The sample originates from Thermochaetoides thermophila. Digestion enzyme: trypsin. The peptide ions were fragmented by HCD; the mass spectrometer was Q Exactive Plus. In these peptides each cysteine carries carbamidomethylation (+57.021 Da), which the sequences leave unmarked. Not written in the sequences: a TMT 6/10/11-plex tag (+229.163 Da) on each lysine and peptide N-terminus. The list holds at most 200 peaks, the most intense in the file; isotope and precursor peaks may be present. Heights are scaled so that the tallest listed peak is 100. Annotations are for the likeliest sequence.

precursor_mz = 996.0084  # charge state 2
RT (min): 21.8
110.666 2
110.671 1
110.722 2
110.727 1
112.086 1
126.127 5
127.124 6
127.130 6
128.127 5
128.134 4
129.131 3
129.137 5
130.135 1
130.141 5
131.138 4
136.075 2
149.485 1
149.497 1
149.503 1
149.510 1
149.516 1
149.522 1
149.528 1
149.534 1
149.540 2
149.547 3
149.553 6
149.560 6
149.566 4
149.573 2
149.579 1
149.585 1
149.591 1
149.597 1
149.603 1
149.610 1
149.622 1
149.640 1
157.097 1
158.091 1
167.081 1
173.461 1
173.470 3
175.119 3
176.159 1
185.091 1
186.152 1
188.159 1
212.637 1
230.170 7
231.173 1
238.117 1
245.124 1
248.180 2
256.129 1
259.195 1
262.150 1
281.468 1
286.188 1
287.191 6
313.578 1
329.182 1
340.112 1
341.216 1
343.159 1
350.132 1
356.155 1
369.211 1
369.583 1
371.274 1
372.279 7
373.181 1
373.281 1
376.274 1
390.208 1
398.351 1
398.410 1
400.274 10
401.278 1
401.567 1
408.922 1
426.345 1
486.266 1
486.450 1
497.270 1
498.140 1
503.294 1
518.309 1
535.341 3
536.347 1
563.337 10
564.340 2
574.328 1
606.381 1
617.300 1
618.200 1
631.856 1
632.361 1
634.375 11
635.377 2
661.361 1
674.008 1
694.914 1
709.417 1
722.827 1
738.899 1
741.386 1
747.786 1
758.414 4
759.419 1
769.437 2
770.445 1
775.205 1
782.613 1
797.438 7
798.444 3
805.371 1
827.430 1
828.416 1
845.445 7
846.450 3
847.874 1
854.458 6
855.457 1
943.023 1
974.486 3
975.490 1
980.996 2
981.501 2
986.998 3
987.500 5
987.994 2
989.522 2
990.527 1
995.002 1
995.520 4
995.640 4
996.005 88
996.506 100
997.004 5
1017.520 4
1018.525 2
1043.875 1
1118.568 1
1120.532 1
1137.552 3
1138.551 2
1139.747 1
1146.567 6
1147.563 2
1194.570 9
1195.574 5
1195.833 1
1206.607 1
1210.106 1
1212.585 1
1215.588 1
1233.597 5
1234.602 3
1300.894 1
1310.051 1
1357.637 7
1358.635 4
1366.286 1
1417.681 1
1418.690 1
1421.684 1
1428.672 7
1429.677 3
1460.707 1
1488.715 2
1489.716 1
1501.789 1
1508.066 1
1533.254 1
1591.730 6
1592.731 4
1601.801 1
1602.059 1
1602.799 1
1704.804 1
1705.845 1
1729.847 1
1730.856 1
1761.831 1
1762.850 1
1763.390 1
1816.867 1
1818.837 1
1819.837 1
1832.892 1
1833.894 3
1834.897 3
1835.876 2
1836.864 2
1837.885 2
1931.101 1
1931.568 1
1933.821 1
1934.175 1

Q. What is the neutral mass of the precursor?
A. 1990.002 Da [(m/z − 1.00728) × 2].

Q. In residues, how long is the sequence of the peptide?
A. 16 residues.

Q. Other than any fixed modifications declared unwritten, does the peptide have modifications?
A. No, nothing to report.

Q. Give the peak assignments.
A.
  175.119 y1
  262.150 y2
  390.208 y3
  503.294 y4
  574.328 y5
  661.361 y6
  758.414 y7
  845.445 y8
  974.486 y9
  1137.552 y10
  1194.570 y11
  1357.637 y12
  1428.672 y13
  1591.730 y14
  1704.804 y15
  287.191 b1
  400.274 b2
  563.337 b3
  634.375 b4
  797.438 b5
  854.458 b6
  1017.520 b7
  1146.567 b8
  1233.597 b9
  1417.681 b11
  1488.715 b12
  1601.801 b13
  1729.847 b14
  158.091 y1-NH3
  245.124 y2-NH3
  373.181 y3-NH3
  486.266 y4-NH3
  741.386 y7-NH3
  827.430 y8-H2O
  828.416 y8-NH3
  1120.532 y10-NH3
  1215.588 b9-H2O
  259.195 a1
  372.279 a2
  535.341 a3
  606.381 a4
  769.437 a5
  989.522 a7
  1118.568 a8
  986.998 precursor-H2O^2+
  987.500 precursor-NH3^2+
  996.005 precursor^2+
  157.097 int SP-CO
  167.081 int SP-H2O
  185.091 int SP
  238.117 int PSA-H2O
  256.129 int PSA
  329.182 int IQS
  343.159 int SPSA
  350.132 int GYE
  369.211 int PSAI
  497.270 int PSAIQ
  112.086 R-NH3 immonium
  136.075 Y immonium
  230.170 cleaved tag
  126.127 tag reporter
  127.124 tag reporter
  127.130 tag reporter
  128.127 tag reporter
  128.134 tag reporter
  129.131 tag reporter
  129.137 tag reporter
  130.135 tag reporter
  130.141 tag reporter
  131.138 tag reporter
  231.173 cleaved tag isotope
  373.281 a2 isotope
  401.278 b2 isotope
  536.347 a3 isotope
  564.340 b3 isotope
  635.377 b4 isotope
  759.419 y7 isotope
  770.445 a5 isotope
  798.444 b5 isotope
  846.450 y8 isotope
  855.457 b6 isotope
  975.490 y9 isotope
  987.994 precursor-NH3^2+ isotope
  990.527 a7 isotope
  996.506 precursor^2+ isotope
  997.004 precursor^2+ 2nd isotope
  1018.525 b7 isotope
  1138.551 y10 isotope
  1147.563 b8 isotope
  1195.574 y11 isotope
  1234.602 b9 isotope
  1358.635 y12 isotope
  1418.690 b11 isotope
  1429.677 y13 isotope
  1489.716 b12 isotope
  1592.731 y14 isotope
  1602.799 b13 isotope
  1730.856 b14 isotope

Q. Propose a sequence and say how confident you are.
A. GIYAYGYESPSAIQSR (confidence 99%)

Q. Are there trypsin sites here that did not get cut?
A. None were missed.

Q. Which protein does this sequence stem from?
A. RNA helicase (CTHT_0027620, G0S768, Chaetomium thermophilum), residues 40 to 55.

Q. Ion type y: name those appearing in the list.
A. y1, y2, y3, y4, y5, y6, y7, y8, y9, y10, y11, y12, y13, y14 and y15.

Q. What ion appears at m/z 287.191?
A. m/z 287.191 = b1; the first residue (G), charge 1+.